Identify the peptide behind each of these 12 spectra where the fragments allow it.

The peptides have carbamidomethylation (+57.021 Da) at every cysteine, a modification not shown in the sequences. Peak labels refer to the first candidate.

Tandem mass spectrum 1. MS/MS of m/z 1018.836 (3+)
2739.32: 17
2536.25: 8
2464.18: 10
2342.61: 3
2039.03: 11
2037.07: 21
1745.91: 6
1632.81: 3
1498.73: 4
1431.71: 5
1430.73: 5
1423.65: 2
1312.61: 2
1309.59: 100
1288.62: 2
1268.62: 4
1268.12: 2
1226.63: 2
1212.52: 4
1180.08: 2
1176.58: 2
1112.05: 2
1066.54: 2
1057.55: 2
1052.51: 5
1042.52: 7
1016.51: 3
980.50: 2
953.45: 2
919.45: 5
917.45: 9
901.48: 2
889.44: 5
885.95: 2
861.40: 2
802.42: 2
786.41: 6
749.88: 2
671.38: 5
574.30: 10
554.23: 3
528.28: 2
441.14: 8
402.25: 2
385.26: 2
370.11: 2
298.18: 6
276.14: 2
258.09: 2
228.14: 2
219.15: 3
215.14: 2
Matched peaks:
mz,ion
402.25,y3 +NIR
574.30,y5 +GD
802.42,y7 +LD
889.44,y8 +S
1052.51,y9 +Y
1212.52,y10 +C
1309.59,y11 +P
2464.18,y21
1268.12,y22^2 +A
2739.32,y24 +GF
1632.81,b15
1745.91,b16 +I
298.18,b3-H2O
1431.71,b26-H2O^2
215.14,int TI
228.14,int NI
258.09,int PC
276.14,int GFA
1268.62,y22^2 iso1
Ranking:
1. TTIGFALEEYLVSHAIPCYSLDGDNIR | 90%
Formula: C136H208N34O44S
Monoisotopic mass: 3053.4804 Da
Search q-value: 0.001

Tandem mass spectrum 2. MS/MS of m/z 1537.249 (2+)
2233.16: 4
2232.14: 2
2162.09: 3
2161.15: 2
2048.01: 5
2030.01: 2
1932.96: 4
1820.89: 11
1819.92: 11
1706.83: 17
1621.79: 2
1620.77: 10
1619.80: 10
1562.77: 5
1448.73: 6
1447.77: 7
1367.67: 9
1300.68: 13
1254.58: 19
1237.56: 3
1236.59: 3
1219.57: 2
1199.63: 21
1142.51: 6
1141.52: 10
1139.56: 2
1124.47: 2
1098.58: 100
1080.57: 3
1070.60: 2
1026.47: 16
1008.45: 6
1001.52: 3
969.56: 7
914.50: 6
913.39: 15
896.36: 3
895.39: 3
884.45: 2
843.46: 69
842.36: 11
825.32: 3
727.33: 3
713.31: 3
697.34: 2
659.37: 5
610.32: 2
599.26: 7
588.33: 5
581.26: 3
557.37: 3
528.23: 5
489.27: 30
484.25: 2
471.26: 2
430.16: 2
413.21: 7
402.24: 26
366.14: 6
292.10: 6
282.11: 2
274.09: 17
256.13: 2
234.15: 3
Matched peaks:
mz,ion
234.15,y2 +SK
402.24,y4 +PA
489.27,y5 +S
588.33,y6 +V
659.37,y7 +A
843.46,y9 +PS
914.50,y10 +A
1001.52,y11 +S
1098.58,y12 +P
1199.63,y13 +T
1300.68,y14 +T
1447.77,y15 +F
1562.77,y16 +D
1619.80,y17 +G
1706.83,y18 +S
1819.92,y19 +L
1932.96,y20 +I
2048.01,y21 +D
2232.14,y23 +AL
413.21,b4
528.23,b5 +D
599.26,b6 +A
713.31,b7 +N
842.36,b8 +E
913.39,b9 +A
1026.47,b10 +L
1141.52,b11 +D
1254.58,b12 +I
1367.67,b13 +L
471.26,y5-H2O
1080.57,y12-H2O
2030.01,y21-H2O
282.11,b3-H2O
581.26,b6-H2O
825.32,b8-NH3
895.39,b9-H2O
896.36,b9-NH3
1008.45,b10-H2O
1124.47,b11-NH3
1236.59,b12-H2O
1237.56,b12-NH3
256.13,int PSA
430.16,int DANE
2233.16,y23 iso1
Ranking:
1. DPSLDANEALDILSGDFTTPSAPSAVSPASK | 99%
Formula: C132H209N33O51
Monoisotopic mass: 3072.4775 Da
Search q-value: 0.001

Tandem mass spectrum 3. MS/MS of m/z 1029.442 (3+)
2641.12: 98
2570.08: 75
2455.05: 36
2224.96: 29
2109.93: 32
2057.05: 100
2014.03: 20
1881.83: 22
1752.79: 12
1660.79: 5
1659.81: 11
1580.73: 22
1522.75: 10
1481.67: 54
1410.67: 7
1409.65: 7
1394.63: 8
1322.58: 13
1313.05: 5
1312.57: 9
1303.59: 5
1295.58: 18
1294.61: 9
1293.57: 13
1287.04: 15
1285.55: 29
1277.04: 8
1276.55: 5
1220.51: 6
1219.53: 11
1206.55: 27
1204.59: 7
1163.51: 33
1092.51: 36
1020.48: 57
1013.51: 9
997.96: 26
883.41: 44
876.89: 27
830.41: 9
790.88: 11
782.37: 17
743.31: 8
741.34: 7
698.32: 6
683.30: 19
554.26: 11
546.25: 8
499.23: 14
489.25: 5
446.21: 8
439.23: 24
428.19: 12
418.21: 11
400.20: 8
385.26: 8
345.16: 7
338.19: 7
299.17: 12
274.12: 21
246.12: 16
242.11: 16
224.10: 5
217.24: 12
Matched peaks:
mz,ion
338.19,y2 +YR
439.23,y3 +T
554.26,y4 +D
683.30,y5 +E
782.37,y6 +V
883.41,y7 +T
1020.48,y8 +H
1206.55,y9 +W
1293.57,y10 +S
1394.63,y11 +T
1481.67,y12 +S
741.34,y12^2
1580.73,y13 +V
790.88,y13^2
1752.79,y15 +GD
876.89,y15^2
1881.83,y16 +E
997.96,y17^2 +L
2109.93,y18 +D
2224.96,y19 +D
1163.51,y20^2 +T
2455.05,y21 +E
2570.08,y22 +D
1285.55,y22^2
2641.12,y23 +A
446.21,b4
1276.55,y10-NH3
1219.53,y21-NH3^2
1277.04,y22-NH3^2
1312.57,y23-NH3^2
242.11,b3-H2O
428.19,b4-H2O
499.23,b5-H2O
743.31,b7-H2O
418.21,a4
246.12,int SW-CO
274.12,int SW
345.16,int SWA
Ranking:
1. ATSWADETDDLEGDVSTSWHTVEDTYR | 99%
Formula: C131H188N34O53
Monoisotopic mass: 3085.3061 Da
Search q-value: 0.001

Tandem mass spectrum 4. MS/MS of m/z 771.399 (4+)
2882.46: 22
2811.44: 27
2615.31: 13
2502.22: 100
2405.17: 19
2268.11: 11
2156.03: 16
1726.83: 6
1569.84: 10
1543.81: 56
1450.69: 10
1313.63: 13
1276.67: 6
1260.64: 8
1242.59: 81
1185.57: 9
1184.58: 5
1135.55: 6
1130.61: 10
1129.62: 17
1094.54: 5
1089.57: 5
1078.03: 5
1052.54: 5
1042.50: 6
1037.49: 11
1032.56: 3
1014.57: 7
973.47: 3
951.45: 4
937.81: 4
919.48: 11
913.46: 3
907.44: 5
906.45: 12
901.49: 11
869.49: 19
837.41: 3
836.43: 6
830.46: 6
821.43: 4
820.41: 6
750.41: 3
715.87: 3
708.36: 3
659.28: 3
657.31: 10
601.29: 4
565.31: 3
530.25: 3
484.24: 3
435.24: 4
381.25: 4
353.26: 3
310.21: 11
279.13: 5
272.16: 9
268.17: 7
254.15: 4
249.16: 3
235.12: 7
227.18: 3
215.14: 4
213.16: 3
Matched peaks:
mz,ion
836.43,y7
951.45,y8 +D
1242.59,y11 +PGH
1313.63,y12 +A
657.31,y12^2
1450.69,y13 +H
484.24,y13^3
1726.83,y15 +YL
913.46,y16^2 +V
1042.50,y18^2 +EE
2268.11,y20 +LA
2405.17,y21 +H
2502.22,y22 +P
2615.31,y23 +L
2811.44,y25 +PV
937.81,y25^3
2882.46,y26 +A
272.16,b3 +SIA
254.15,b3-H2O
213.16,int VL
215.14,int TL
235.12,int PH
268.17,int APV
310.21,int PVL
381.25,int IAPV
Ranking:
1. SIAPVLPHLAEEVYLHAPGHDEGNTLFR | 99%
Formula: C140H212N38O41
Monoisotopic mass: 3081.5672 Da
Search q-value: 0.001

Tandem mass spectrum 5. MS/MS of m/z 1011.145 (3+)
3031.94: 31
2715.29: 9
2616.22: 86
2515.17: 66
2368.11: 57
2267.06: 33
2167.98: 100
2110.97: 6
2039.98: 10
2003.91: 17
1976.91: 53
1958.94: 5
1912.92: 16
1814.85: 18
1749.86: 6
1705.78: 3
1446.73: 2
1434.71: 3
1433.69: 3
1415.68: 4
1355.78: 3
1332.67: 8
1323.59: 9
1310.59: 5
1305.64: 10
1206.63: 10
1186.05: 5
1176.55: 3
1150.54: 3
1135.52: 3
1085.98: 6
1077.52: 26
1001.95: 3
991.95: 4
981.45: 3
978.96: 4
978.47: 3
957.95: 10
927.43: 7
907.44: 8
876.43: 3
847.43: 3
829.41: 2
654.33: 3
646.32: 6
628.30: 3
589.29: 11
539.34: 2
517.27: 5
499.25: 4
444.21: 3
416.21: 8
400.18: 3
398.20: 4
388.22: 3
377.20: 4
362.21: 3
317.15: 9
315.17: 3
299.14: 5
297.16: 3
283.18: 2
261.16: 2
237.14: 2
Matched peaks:
mz,ion
1077.52,y9
646.32,y11^2 +VD
927.43,y16^2
991.95,y17^2 +E
2110.97,y18 +Q
2267.06,y20 +VG
2368.11,y21 +T
2515.17,y22 +F
2616.22,y23 +T
2715.29,y24 +V
317.15,b3 +TTN
416.21,b4 +V
517.27,b5 +T
299.14,b3-H2O
398.20,b4-H2O
499.25,b5-H2O
847.43,b8-NH3
388.22,a4
297.16,int TNV-H2O
315.17,int TNV
Ranking:
1. TTNVTFTVGQEFNEATVDGRPCTSFPR | 90%
Formula: C130H199N37O45S
Monoisotopic mass: 3030.4141 Da
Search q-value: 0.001

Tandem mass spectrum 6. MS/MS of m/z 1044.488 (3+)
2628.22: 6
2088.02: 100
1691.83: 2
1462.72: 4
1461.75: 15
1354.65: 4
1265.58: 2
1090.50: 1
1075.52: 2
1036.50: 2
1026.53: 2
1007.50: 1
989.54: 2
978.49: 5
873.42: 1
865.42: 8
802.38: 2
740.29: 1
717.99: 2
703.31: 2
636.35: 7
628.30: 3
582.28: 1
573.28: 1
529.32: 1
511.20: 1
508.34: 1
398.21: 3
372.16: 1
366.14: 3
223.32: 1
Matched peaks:
mz,ion
636.35,y5
865.42,y8 +GGD
978.49,y9 +L
1354.65,y12 +DNF
703.31,b6
802.38,b7 +V
873.42,b8 +A
2628.22,b25-CH4SO
Ranking:
1. SSRDEQVACAM(ox)LATQLDNFLGGDPVQHR | 90%
Formula: C129H207N41O46S2
Monoisotopic mass: 3130.4560 Da
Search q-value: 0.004

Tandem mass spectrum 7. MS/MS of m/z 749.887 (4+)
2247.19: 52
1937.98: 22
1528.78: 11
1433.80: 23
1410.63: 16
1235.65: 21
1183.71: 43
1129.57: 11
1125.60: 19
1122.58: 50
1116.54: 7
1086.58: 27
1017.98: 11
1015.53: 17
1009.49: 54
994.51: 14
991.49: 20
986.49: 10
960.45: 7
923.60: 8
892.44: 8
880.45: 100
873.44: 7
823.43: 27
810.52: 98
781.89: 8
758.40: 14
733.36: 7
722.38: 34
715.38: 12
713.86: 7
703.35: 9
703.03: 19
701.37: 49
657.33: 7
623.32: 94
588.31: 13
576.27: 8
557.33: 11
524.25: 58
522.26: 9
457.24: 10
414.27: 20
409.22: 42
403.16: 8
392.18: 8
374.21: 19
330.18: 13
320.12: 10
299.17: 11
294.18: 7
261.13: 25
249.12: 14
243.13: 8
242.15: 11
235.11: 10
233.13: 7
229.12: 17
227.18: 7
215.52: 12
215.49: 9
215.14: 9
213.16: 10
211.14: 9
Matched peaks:
mz,ion
409.22,y3 +FSR
524.25,y4 +D
623.32,y5 +V
722.38,y6 +V
823.43,y7 +T
880.45,y8 +G
1009.49,y9 +E
1122.58,y10 +L
1235.65,y11 +I
1937.98,y18
2247.19,y21 +PIV
994.51,b18^2
991.49,y9-H2O
892.44,y17-NH3^2
330.18,b3-H2O
1129.57,b21-NH3^2
211.14,int PI
213.16,int IV
215.14,int LE-CO
227.18,int IL
235.11,int SF
243.13,int LE
249.12,int FT
403.16,int TWD
Ranking:
1. LSFTWDPIVHQSGHGVILEGTVVDFSR | 90%
Formula: C137H206N36O40
Monoisotopic mass: 2995.5192 Da
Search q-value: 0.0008

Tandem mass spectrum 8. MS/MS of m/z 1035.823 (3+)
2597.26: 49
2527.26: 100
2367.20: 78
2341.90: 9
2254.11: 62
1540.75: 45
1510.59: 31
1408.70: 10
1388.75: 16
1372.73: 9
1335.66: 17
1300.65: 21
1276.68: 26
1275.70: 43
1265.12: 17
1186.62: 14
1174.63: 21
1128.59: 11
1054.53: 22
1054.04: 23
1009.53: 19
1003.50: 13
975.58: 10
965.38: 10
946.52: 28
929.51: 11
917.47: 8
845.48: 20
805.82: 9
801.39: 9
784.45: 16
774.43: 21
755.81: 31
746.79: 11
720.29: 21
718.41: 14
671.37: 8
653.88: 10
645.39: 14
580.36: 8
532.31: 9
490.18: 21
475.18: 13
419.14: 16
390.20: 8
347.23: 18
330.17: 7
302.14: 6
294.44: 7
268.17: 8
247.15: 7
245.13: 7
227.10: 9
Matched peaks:
mz,ion
671.37,y11^2
784.45,y13^2 +LL
1003.50,y16^2 +CYD
1054.04,y17^2 +T
2254.11,y18 +F
2367.20,y19 +L
2527.26,y20 +C
1408.70,y23^2 +FAA
419.14,b3-H2O
490.18,b4-H2O
302.14,int ETA
Ranking:
1. ECFAACLFTCYDLLRPDVVLETAWR | 90%
Formula: C139H209N35O40S3
Monoisotopic mass: 3104.4558 Da
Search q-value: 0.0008

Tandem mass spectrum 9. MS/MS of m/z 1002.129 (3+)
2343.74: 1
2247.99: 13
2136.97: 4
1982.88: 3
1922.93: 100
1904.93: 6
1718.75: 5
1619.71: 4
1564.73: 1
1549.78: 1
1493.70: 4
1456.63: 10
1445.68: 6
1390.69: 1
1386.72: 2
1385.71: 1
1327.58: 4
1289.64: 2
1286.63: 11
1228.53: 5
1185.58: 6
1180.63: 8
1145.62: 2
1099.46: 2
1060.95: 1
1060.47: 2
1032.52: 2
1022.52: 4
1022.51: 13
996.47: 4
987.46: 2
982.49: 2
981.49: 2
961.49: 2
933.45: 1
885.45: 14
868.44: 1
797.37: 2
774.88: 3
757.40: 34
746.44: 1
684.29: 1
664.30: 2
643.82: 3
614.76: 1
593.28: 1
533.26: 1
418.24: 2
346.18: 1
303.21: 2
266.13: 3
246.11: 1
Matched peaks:
mz,ion
757.40,y6
885.45,y7 +Q
1022.51,y8 +H
1185.58,y9 +Y
593.28,y9^2
1286.63,y10 +T
643.82,y10^2
1385.71,y11 +V
774.88,y12^2 +Y
1099.46,b8
1228.53,b9 +E
614.76,b9^2
1327.58,b10 +V
664.30,b10^2
1456.63,b11 +E
1619.71,b12 +Y
1718.75,b13 +V
1982.88,b15 +TY
1060.47,b16^2 +H
2247.99,b17 +Q
868.44,y7-NH3
996.47,precursor-NH3^3
266.13,int HQ
Ranking:
1. TYYREEQEEVEYVTYHQPQQQTR | 90%
Formula: C131H190N36O46
Monoisotopic mass: 3003.3635 Da
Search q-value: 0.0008

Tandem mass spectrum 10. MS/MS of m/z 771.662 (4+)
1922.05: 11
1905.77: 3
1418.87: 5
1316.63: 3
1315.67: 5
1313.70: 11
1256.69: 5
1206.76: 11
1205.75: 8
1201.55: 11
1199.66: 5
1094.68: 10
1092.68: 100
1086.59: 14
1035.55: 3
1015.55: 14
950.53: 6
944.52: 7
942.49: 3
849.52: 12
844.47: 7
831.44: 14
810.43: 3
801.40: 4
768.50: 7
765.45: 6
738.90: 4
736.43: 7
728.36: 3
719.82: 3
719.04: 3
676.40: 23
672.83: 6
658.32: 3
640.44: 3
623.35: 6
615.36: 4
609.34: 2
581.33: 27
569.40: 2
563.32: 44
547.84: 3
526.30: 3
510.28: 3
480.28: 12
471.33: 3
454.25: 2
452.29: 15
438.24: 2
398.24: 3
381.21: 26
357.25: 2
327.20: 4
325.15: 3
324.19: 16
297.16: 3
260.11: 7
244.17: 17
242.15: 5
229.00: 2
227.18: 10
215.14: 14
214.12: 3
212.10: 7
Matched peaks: no assignments
Ranking: unknown

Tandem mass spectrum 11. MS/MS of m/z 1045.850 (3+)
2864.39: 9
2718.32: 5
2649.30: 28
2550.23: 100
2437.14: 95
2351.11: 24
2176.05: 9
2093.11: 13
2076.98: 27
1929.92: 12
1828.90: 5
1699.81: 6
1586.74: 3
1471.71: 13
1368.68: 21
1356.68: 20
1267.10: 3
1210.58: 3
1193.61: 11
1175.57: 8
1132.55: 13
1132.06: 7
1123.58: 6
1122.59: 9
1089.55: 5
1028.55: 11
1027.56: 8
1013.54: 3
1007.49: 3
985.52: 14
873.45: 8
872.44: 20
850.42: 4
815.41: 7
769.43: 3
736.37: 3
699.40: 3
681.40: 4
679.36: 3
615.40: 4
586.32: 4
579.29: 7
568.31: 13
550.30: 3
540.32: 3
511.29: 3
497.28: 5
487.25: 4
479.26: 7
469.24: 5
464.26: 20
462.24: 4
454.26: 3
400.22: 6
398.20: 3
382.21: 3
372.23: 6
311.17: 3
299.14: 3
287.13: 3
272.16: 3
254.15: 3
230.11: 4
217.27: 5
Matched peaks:
mz,ion
464.26,y4
579.29,y5 +D
815.41,y7 +HV
872.44,y8 +G
985.52,y9 +L
1122.59,y10 +H
1193.61,y11 +A
1356.68,y12 +Y
1471.71,y13 +D
736.37,y13^2
1586.74,y14 +D
1699.81,y15 +L
850.42,y15^2
1828.90,y16 +E
1929.92,y17 +T
2076.98,y18 +F
2176.05,y19 +V
1132.06,y20^2 +S
1175.57,y21^2 +S
2437.14,y22 +S
2550.23,y23 +L
2649.30,y24 +V
1368.68,y25^2 +S
2864.39,y27 +GA
272.16,b3 +GLT
400.22,b5 +GA
487.25,b6 +S
586.32,b7 +V
699.40,b8 +L
873.45,b10 +SS
1132.55,b22^2
1210.58,y22-NH3^2
1267.10,y23-NH3^2
2718.32,y25-H2O
254.15,b3-H2O
311.17,b4-H2O
382.21,b5-H2O
469.24,b6-H2O
568.31,b7-H2O
681.40,b8-H2O
372.23,a5
230.11,int TGA
Ranking:
1. GLTGASVLSSSVFTELDDYAHLGHVDAAFR | 99%
Formula: C139H211N37O46
Monoisotopic mass: 3134.5309 Da
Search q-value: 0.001

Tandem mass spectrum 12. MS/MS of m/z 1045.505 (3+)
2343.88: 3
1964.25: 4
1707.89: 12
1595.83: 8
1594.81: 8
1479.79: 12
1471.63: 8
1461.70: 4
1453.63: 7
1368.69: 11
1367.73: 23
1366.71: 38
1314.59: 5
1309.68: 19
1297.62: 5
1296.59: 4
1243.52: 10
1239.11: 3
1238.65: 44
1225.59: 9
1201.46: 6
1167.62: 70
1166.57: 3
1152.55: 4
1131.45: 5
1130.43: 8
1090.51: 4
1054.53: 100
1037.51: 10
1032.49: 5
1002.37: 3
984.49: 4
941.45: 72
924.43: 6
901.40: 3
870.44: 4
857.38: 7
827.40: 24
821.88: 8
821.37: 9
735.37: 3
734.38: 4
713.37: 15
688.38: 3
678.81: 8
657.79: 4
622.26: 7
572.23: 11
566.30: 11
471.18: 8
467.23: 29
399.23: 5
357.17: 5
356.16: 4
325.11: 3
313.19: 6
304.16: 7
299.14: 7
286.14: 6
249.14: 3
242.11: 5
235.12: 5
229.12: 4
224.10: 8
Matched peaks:
mz,ion
304.16,y2 +ER
467.23,y3 +Y
566.30,y4 +V
713.37,y5 +F
827.40,y6 +N
941.45,y7 +N
1054.53,y8 +L
1167.62,y9 +L
1238.65,y10 +A
1309.68,y11 +A
1366.71,y12 +G
1479.79,y13 +L
1594.81,y14 +D
1707.89,y15 +L
924.43,y7-NH3
1037.51,y8-NH3
224.10,int PSG-H2O
242.11,int PSG
286.14,int DLG
299.14,int PSGG
313.19,int LGAA
356.16,int PSGGG
399.23,int LDLG
471.18,int PSGGGD
Ranking:
1. (ac)-AAPSGGGDTGSGNDQILDLGAALLNNFVYER | 90%
Formula: C134H208N38O49
Monoisotopic mass: 3133.4952 Da
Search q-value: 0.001

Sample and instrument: Organism(s): Danio rerio. Protease used: trypsin. The data come from Q Exactive HF. The software merged each recognised isotope cluster into one peak at charge 1.